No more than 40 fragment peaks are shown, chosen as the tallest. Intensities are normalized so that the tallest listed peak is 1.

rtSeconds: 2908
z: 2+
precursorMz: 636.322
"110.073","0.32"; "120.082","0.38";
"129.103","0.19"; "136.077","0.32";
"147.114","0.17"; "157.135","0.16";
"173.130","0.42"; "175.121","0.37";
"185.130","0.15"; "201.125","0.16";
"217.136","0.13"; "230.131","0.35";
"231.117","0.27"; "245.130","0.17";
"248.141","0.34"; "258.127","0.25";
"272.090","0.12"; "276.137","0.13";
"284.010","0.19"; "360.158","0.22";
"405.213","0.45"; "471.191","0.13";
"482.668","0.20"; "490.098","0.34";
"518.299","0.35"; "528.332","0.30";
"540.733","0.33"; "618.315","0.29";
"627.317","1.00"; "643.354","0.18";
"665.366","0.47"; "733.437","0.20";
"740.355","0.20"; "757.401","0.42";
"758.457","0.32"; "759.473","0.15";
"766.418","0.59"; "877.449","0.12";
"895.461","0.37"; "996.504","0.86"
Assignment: QFTETFLTER 99%
Modifications: none; Formula: C57H86N14O19; Theoretical neutral mass: 1270.6194 Da; Matched intensity: 49%; Organism: Homo sapiens; Neutral mass: 1270.629 Da
Peak assignments: 627.317 is precursor-18^2, 996.504 is y(8), 766.418 is y(6), 665.366 is y(5), 405.213 is y(3), 120.082 is immonium F, 175.121 is y(1), 895.461 is y(7), 518.299 is y(4), 248.141 is a(2), 258.127 is b(2)-18, 360.158 is b(3)-17, 276.137 is b(2), 877.449 is y(7)-18

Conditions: In terms of species, the sample is from Homo sapiens. Fragmentation by HCD.